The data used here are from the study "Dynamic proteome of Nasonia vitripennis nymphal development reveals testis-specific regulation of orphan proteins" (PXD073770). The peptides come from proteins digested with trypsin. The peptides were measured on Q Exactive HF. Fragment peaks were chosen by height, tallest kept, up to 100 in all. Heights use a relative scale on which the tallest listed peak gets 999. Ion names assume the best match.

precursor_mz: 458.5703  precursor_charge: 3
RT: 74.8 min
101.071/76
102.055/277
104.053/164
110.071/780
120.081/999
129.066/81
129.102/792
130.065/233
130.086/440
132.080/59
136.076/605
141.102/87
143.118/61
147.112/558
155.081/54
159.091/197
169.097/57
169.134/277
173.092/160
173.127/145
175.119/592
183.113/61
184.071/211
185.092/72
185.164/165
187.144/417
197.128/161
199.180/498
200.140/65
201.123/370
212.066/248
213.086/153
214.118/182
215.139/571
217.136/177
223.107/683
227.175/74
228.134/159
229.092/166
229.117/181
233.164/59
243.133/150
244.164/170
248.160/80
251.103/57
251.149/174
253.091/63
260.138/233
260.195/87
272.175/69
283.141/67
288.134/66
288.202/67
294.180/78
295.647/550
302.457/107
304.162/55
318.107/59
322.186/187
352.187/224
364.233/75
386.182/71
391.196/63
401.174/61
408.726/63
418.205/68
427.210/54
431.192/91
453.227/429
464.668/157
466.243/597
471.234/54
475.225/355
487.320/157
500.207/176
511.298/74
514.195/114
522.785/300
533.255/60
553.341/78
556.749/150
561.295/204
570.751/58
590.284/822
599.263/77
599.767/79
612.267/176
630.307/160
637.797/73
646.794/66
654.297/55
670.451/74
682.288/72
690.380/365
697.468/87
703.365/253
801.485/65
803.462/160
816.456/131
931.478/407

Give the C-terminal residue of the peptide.
Residue: arginine (R).

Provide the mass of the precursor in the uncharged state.
Computed: 1372.689 Da. Method: (m/z − 1.00728) × 3.

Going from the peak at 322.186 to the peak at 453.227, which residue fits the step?
Gap: 131.041 | Match: methionine (M) | Residue mass: 131.040

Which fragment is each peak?
175.119 y1 +R, 322.186 y2 +F, 453.227 y3 +M, 590.284 y4 +H, 295.647 y4++, 703.365 y5 +I, 352.187 y5++, 816.456 y6 +L, 408.726 y6++, 931.478 y7 +D, 466.243 y7++, 522.785 y8++ +I, 229.092 b2 +NN, 212.066 b2-NH3, 364.233 int(LIH), 104.053 Imm-M, 110.071 Imm-H, 120.081 Imm-F

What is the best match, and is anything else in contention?
NNTIDLIHMFR
Confidence in the match: secure

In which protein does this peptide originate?
Arp2/3 complex 34 kDa subunit (A0A7M6UVK4), residues 245 to 255; the same sequence is also encoded elsewhere (other genes: 1).